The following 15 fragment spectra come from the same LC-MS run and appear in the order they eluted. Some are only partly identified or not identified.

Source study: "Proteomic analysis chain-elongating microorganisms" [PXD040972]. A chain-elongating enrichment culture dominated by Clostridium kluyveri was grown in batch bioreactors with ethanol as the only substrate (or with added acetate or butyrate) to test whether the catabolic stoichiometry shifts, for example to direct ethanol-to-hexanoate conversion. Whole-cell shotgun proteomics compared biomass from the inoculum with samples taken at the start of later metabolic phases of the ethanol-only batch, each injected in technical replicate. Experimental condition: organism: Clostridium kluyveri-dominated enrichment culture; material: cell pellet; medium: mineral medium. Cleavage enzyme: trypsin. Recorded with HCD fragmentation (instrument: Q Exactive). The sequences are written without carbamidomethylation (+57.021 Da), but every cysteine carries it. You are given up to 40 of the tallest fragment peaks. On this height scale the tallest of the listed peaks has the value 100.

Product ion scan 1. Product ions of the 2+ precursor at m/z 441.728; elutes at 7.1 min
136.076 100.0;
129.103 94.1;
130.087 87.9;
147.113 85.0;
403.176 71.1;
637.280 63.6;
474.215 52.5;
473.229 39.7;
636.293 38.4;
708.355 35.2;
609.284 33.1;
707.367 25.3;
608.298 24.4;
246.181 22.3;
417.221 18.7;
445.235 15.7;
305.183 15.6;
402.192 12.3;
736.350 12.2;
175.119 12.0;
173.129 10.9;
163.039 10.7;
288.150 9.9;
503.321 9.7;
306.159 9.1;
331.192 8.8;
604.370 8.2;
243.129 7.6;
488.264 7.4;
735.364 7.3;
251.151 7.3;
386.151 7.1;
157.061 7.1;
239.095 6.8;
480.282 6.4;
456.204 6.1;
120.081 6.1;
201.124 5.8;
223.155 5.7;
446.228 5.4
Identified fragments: 129.10 [y1-H2O]; 130.09 [y1-NH3]; 136.08 [Imm-Y]; 147.11 [y1]; 246.18 [y2]; 288.15 [b2]; 386.15 [b3-NH3]; 403.18 [b3]; 456.20 [b4-H2O]; 474.22 [b4]; 480.28 [y4]; 609.28 [a5]; 637.28 [b5]; 708.36 [a6]; 736.35 [b6]
Proposed peptide: RMN(+0.98)AYVK
Probability: 98%
Not ruled out: none
Elemental formula: C38H63N11O11S | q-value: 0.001 | Neutral mass: 881.441 Da

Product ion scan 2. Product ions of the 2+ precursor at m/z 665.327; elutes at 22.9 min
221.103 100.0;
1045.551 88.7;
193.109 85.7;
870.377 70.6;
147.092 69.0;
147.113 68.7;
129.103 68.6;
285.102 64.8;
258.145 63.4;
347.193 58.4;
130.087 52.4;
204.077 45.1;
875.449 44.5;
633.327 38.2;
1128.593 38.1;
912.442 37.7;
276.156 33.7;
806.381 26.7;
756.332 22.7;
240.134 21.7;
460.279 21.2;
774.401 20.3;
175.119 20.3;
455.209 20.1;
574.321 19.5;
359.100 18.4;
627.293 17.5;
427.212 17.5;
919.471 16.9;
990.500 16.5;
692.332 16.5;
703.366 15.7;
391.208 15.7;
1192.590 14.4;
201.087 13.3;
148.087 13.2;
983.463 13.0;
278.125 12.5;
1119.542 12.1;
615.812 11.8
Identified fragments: 129.10 [y1-H2O]; 130.09 [y1-NH3]; 147.11 [y1]; 201.09 [internal AE]; 221.10 [b2-CH4SO]; 258.15 [y2-H2O]; 276.16 [y2]; 278.13 [b3-CH4SO]; 285.10 [b2]; 347.19 [y3]; 391.21 [b4-CH4SO]; 427.21 [a4]; 455.21 [b4]; 460.28 [y4]; 574.32 [y5]; 627.29 [b6]; 633.33 [precursor-CH4SO++]; 703.37 [y6]; 756.33 [b7]; 774.40 [y7]; 806.38 [b8-CH4SO]; 870.38 [b8]; 875.45 [y8]; 919.47 [b9-CH4SO]; 983.46 [b9]; 990.50 [b10-CH4SO]; 1045.55 [y10]; 1119.54 [b11-CH4SO]; 1128.59 [y11-CH4SO]; 1192.59 [y11]
Proposed peptide: HM(+15.99)GITAENIAEK
Probability: 99%
Not ruled out: none
Elemental formula: C55H92N16O20S | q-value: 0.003 | Neutral mass: 1328.639 Da

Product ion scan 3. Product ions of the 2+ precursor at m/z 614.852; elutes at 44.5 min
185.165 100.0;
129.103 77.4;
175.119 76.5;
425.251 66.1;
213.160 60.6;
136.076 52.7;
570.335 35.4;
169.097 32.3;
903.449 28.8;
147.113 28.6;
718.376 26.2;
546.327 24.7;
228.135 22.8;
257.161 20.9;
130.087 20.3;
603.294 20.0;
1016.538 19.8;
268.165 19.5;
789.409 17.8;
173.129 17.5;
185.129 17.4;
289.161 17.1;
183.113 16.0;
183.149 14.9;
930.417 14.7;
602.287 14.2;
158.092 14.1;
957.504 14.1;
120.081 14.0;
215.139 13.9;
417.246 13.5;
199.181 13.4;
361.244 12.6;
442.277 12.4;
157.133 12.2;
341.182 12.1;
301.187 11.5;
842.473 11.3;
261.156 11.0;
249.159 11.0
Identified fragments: 129.10 [y1-H2O]; 130.09 [y1-NH3]; 147.11 [y1]; 185.17 [a2]; 213.16 [b2]; 361.24 [y3]; 546.33 [y5]; 718.38 [y7]; 789.41 [y8]; 903.45 [y9]; 1016.54 [y10]
Proposed peptide: VIINAGN(+0.98)NATLK
Probability: 95%
Not ruled out: none
Elemental formula: C53H93N15O18 | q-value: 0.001 | Neutral mass: 1227.689 Da

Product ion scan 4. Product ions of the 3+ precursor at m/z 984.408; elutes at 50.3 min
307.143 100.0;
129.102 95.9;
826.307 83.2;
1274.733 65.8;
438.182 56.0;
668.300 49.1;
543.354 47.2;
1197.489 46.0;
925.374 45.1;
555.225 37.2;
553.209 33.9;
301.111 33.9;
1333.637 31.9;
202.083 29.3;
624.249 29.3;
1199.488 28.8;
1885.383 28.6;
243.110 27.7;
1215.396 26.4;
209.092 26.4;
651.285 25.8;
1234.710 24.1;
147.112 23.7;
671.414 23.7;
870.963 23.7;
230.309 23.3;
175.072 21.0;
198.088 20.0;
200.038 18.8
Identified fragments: 129.10 [y1-H2O]; 147.11 [y1]; 175.07 [internal SS]; 202.08 [internal NS]; 243.11 [b2]; 307.14 [y2]; 438.18 [y3]; 553.21 [y4]; 624.25 [y5]; 668.30 [b6-NH3]; 826.31 [y7]; 925.37 [y8]; 1197.49 [y11]
Proposed peptide: QNTNNINSNMNSSSSSAGSQVSDADMCK via the M+3 peak
Probability: 70%
Not ruled out: QNTNNINSN(+0.98)MNSSSSSAGSQVSDADMCK via the M+2 peak [5%]; QNTNNINSNMN(+0.98)SSSSSAGSQVSDADMCK via the M+2 peak [5%]
Either deamidation, or the instrument picked a heavier isotope.
Neutral mass: 2950.202 Da (M+3 peak)

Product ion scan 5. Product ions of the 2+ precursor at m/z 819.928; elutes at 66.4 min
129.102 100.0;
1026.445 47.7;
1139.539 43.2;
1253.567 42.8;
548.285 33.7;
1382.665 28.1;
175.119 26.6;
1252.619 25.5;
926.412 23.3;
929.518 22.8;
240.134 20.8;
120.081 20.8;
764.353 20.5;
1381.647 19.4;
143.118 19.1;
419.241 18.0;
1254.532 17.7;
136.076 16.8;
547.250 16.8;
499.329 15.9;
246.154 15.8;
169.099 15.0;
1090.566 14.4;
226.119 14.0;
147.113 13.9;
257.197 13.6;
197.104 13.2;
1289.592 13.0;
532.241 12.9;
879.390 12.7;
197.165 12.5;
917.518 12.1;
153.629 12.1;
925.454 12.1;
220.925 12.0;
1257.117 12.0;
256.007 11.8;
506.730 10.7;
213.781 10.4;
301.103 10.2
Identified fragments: 120.08 [Imm-F]; 175.12 [y1]; 257.20 [b2]; 419.24 [y3]; 499.33 [b4]; 548.29 [y4]; 764.35 [y6]; 879.39 [y7]; 1026.45 [y8]; 1090.57 [b9]; 1139.54 [y9]; 1252.62 [y10]; 1381.65 [y11]
Proposed peptide: KKEIIFDTDEFPR via the M+1 peak
Probability: 99%
Not ruled out: none
Elemental formula: C75H116N18O23 | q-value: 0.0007 | Neutral mass: 1637.841 Da (M+1 peak)

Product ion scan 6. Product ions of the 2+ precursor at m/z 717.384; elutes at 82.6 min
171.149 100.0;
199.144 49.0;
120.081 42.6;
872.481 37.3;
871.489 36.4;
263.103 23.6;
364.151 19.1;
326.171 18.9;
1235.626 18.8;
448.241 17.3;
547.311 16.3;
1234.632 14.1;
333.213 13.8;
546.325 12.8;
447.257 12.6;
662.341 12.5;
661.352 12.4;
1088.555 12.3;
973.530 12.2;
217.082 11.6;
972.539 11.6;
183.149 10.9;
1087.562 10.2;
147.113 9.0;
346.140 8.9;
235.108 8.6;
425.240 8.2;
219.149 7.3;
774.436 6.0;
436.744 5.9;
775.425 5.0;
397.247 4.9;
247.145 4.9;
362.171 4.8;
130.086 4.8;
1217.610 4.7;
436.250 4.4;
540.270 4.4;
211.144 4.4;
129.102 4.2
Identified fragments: 120.08 [Imm-F]; 129.10 [y1-H2O]; 130.09 [y1-NH3]; 147.11 [y1]; 171.15 [a2]; 183.15 [internal PI-CO]; 199.14 [b2]; 211.14 [internal PI]; 217.08 [internal DT]; 219.15 [internal VF-CO]; 235.11 [internal FD-CO]; 247.15 [internal VF]; 263.10 [internal FD]; 326.17 [internal PID]; 333.21 [y3]; 346.14 [internal FDT-H2O]; 362.17 [internal VFD]; 364.15 [internal FDT]; 425.24 [internal PIDV]; 436.74 [y8++]; 448.24 [y4]; 540.27 [internal PIDVN(+0.98)]; 547.31 [y5]; 662.34 [y6]; 775.43 [y7]; 872.48 [y8]; 973.53 [y9]; 1088.56 [y10]; 1217.61 [y11-H2O]; 1235.63 [y11]
Proposed peptide: VVFDTPIDVN(+0.98)SVK
Probability: 95%
Not ruled out: none
Elemental formula: C65H104N14O22 | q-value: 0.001 | Neutral mass: 1432.753 Da

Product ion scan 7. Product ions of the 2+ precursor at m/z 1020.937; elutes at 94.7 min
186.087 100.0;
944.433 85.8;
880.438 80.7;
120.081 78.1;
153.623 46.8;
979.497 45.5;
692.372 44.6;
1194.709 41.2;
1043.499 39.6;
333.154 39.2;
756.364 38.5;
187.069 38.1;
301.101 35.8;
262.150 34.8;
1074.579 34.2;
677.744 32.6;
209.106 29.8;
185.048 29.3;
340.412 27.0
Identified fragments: 120.08 [Imm-F]; 186.09 [b2]; 187.07 [internal GE]; 262.15 [y2]; 333.15 [b3]; 692.37 [y6-CH4SO]; 756.36 [y6]; 880.44 [y8-CH4SO]; 944.43 [y8]; 979.50 [y9-CH4SO]; 1043.50 [y9]
Proposed peptide: ANFTGECSEVGMYLAM(+15.99)SR via the M+2 peak
Probability: 85%
Not ruled out: none
Elemental formula: C84H131N23O30S3 | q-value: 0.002 | Neutral mass: 2039.859 Da (M+2 peak)

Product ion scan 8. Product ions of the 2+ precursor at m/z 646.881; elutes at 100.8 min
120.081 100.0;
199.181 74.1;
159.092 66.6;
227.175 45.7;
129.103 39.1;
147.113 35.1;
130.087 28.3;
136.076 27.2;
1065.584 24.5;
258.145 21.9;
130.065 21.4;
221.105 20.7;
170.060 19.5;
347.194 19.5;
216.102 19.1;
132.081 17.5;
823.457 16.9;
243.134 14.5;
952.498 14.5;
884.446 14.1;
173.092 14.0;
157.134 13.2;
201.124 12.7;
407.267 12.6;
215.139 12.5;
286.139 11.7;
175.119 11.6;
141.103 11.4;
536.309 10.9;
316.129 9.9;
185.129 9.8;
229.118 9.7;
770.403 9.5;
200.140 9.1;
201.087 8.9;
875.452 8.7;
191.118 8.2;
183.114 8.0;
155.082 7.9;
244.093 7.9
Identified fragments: 120.08 [Imm-F]; 129.10 [y1-H2O]; 130.09 [y1-NH3]; 147.11 [y1]; 199.18 [a2]; 201.12 [internal VE-CO]; 215.14 [internal LE-CO]; 227.18 [b2]; 229.12 [internal VE]; 243.13 [internal LE]; 407.27 [y3]; 536.31 [y4]; 823.46 [y7]; 952.50 [y8]; 1065.58 [y9]
Proposed peptide: ILLETSVEFLK via the M+1 peak
Probability: 99%
Not ruled out: none
Elemental formula: C61H102N12O18 | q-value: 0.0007 | Neutral mass: 1291.747 Da (M+1 peak)

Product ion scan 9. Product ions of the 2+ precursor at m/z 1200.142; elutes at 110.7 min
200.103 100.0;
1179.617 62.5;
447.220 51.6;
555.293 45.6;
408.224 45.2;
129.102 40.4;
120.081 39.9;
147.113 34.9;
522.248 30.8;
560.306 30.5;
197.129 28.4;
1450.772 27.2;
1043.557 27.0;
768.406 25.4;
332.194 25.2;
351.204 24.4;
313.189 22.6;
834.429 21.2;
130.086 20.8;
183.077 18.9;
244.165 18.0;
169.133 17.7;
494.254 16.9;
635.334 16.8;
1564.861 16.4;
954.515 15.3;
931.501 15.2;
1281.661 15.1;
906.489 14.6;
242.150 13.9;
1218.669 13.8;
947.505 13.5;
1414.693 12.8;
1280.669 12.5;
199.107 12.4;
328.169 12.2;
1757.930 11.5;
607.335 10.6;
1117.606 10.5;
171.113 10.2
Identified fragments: 120.08 [Imm-F]; 129.10 [y1-H2O]; 130.09 [y1-NH3]; 147.11 [y1]; 169.13 [internal PV-CO]; 171.11 [internal IG]; 183.08 [b2-NH3]; 197.13 [internal PV]; 199.11 [internal TP]; 200.10 [b2]; 242.15 [internal QI]; 313.19 [b3]; 328.17 [internal PVM]; 351.20 [y3]; 408.22 [y4]; 522.25 [internal PVMGH]; 555.29 [y5]; 635.33 [internal PVMGHI]; 768.41 [y7]; 834.43 [b8]; 947.51 [b9]; 954.52 [y9]; 1043.56 [b21-H2O++]; 1179.62 [y11]; 1218.67 [b12]; 1280.67 [y12]; 1450.77 [y14]; 1757.93 [y17]
Proposed peptide: AQIPVMGHIGLTPQSVNVFGGFK via the M+2 peak
Probability: 99%
Not ruled out: none
Elemental formula: C110H173N29O29S | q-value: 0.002 | Neutral mass: 2398.269 Da (M+2 peak)

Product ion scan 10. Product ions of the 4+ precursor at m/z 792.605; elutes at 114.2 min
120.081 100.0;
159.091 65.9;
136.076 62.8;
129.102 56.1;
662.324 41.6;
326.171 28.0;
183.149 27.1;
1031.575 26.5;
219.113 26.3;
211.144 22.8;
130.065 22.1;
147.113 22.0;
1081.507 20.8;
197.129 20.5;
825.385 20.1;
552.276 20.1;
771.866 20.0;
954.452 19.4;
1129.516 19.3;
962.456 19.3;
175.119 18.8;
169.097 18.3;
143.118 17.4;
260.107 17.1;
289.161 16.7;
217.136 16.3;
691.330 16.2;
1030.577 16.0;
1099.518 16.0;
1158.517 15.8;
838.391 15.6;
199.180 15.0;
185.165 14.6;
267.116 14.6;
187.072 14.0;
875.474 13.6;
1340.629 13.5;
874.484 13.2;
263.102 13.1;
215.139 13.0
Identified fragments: 120.08 [Imm-F]; 136.08 [Imm-Y]; 159.09 [Imm-W]; 175.12 [y1]; 197.13 [b2]; 219.11 [internal FA]; 263.10 [internal FD]; 289.16 [y2]; 326.17 [b3]; 662.32 [y5]; 771.87 [y12++]; 825.39 [y6]; 962.46 [y7]; 1081.51 [y8-H2O]; 1099.52 [y8]
Proposed peptide: VPEVIDCWFDSGSMPFAQHHYPFENR via the M+2 peak
Probability: 90%
Not ruled out: none
Elemental formula: C144H197N37O41S2 | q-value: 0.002 | Neutral mass: 3166.391 Da (M+2 peak)

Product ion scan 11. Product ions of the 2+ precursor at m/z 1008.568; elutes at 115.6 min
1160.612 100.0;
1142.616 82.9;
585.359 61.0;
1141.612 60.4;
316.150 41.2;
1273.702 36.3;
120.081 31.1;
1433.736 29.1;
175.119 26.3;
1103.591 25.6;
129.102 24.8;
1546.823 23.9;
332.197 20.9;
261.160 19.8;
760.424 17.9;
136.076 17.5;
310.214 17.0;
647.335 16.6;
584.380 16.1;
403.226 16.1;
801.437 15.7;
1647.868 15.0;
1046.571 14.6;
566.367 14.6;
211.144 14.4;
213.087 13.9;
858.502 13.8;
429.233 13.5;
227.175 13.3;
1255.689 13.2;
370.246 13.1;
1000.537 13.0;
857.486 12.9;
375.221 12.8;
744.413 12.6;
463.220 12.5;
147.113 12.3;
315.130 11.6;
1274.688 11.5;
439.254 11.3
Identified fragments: 120.08 [Imm-F]; 129.10 [y1-H2O]; 147.11 [y1]; 310.21 [internal PIV]; 316.15 [b3]; 332.20 [internal FLA]; 375.22 [y3]; 429.23 [b4]; 439.25 [internal EPIV]; 585.36 [y5]; 760.42 [b7]; 801.44 [y7]; 1141.61 [y11]; 1142.62 [y11 iso1]
Proposed peptide: SDLIFLALPSGVSEPIVEK via the M+2 peak
Probability: 90%
Not ruled out: none
Elemental formula: C93H152N20O29 | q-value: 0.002 | Neutral mass: 2015.121 Da (M+2 peak)

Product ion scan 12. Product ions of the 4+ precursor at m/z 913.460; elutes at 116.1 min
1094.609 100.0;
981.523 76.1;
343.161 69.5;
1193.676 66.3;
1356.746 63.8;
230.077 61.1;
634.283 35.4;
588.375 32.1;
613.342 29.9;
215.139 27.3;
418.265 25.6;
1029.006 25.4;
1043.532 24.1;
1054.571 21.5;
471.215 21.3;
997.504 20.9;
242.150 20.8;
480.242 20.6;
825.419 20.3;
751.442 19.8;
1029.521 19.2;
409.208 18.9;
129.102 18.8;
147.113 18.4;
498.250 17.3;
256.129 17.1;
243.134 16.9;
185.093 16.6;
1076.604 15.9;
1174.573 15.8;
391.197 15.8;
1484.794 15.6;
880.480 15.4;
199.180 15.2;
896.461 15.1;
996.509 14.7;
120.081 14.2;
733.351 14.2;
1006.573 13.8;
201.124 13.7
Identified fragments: 120.08 [Imm-F]; 215.14 [a2]; 243.13 [b2]; 498.25 [b5-H2O]; 613.34 [y5]; 825.42 [y7]; 896.46 [y8]; 1029.01 [y18++]; 1043.53 [y9]; 1174.57 [y10]
Proposed peptide: ELTTAIISTVTEEGFPHAMPVHLMFAPDHSTIR via the M+2 peak
Probability: 60%
Not ruled out: none
Neutral mass: 3649.811 Da (M+2 peak)

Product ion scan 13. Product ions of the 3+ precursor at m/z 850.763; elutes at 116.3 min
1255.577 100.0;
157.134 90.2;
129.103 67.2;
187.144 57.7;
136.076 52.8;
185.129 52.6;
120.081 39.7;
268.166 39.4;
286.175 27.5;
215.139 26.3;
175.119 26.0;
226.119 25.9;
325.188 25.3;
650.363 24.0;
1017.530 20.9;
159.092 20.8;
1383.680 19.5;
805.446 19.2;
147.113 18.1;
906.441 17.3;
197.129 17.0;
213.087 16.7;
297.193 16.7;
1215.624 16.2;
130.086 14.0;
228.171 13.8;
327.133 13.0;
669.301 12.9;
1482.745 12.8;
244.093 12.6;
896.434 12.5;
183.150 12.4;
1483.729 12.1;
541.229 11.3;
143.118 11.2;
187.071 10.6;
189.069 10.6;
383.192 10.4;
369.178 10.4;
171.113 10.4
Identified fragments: 120.08 [Imm-F]; 136.08 [Imm-Y]; 143.12 [internal LG-CO]; 157.13 [a2]; 171.11 [internal LG]; 175.12 [y1]; 185.13 [b2]; 187.07 [internal AD]; 187.14 [internal IT-CO]; 197.13 [internal IT-H2O]; 215.14 [internal IT]; 228.17 [internal VK]; 244.09 [internal GAD]; 268.17 [b3-H2O]; 286.18 [b3]; 327.13 [internal YY]; 383.19 [y6++]; 541.23 [internal DYYV]; 650.36 [y5]; 896.43 [y7]; 1255.58 [y10]; 1383.68 [y11]; 1482.75 [y12]
Proposed peptide: AITLGADYYVVKPFDMDVFTQR via the M+1 peak
Probability: 90%
Not ruled out: none
Elemental formula: C118H177N27O34S | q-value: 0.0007 | Neutral mass: 2549.267 Da (M+1 peak)

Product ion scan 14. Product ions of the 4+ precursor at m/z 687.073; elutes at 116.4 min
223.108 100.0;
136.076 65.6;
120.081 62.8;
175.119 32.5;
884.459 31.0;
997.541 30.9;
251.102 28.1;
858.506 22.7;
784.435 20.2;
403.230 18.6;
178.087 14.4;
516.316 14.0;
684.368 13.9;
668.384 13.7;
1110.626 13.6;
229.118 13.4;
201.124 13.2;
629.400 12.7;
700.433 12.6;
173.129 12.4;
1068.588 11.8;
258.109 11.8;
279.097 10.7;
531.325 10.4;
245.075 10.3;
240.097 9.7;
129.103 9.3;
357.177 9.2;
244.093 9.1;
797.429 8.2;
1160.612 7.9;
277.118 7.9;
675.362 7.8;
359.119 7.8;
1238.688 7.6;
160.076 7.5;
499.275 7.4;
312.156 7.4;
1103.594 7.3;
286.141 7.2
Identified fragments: 120.08 [Imm-F]; 136.08 [Imm-Y]; 173.13 [internal TV-CO]; 175.12 [y1]; 201.12 [internal TV]; 223.11 [a2]; 229.12 [internal VE]; 240.10 [internal EQ-H2O]; 244.09 [internal EN]; 245.08 [internal DE]; 251.10 [b2]; 258.11 [internal EQ]; 277.12 [internal FE]; 279.10 [internal YD]; 357.18 [internal VEQ]; 359.12 [internal DEN]; 403.23 [y3]; 499.28 [y8++]; 531.33 [y4]; 668.38 [y5]; 675.36 [y11-H2O++]; 684.37 [y11++]; 797.43 [y6]; 884.46 [y7]; 997.54 [y8]; 1110.63 [y9]; 1238.69 [y10]
Proposed peptide: SYYDENFEETVEQILSEHKLDR via the M+1 peak
Probability: 95%
Not ruled out: none
Elemental formula: C120H178N30O44 | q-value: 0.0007 | Neutral mass: 2744.263 Da (M+1 peak)

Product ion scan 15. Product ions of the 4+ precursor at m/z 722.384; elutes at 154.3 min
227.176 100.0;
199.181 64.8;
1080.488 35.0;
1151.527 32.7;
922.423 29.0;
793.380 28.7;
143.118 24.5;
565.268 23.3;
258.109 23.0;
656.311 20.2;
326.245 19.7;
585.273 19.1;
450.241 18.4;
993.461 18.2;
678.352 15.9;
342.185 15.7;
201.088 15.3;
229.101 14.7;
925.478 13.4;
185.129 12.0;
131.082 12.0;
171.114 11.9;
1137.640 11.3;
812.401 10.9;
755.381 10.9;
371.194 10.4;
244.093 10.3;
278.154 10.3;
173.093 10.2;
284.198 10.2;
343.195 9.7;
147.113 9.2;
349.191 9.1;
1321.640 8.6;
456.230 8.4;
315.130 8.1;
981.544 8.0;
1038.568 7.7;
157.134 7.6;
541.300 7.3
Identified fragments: 143.12 [internal AV-CO]; 147.11 [y1]; 157.13 [internal LA-CO]; 171.11 [internal AV]; 173.09 [internal TA]; 185.13 [internal LA]; 199.18 [a2]; 201.09 [internal EA]; 227.18 [b2]; 229.10 [internal PM]; 244.09 [internal NE]; 258.11 [internal AEG]; 278.15 [y2]; 284.20 [internal GIL]; 315.13 [internal NEA]; 326.25 [b3]; 342.19 [internal PMI]; 349.19 [y3]; 371.19 [internal LAEG]; 450.24 [y4]; 456.23 [internal PMIN]; 565.27 [y5]; 585.27 [internal PMINE]; 656.31 [internal PMINEA]; 678.35 [y6]; 793.38 [y7]; 922.42 [y8]; 981.54 [b9]; 993.46 [y9]; 1080.49 [y10]; 1137.64 [b11]; 1151.53 [y11]; 1321.64 [y13]
Proposed peptide: ILVPMINEAVGILAEGIASAEDIDTAMK via the M+2 peak
Probability: 99%
Not ruled out: none
Elemental formula: C126H214N30O42S2 | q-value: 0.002 | Neutral mass: 2885.507 Da (M+2 peak)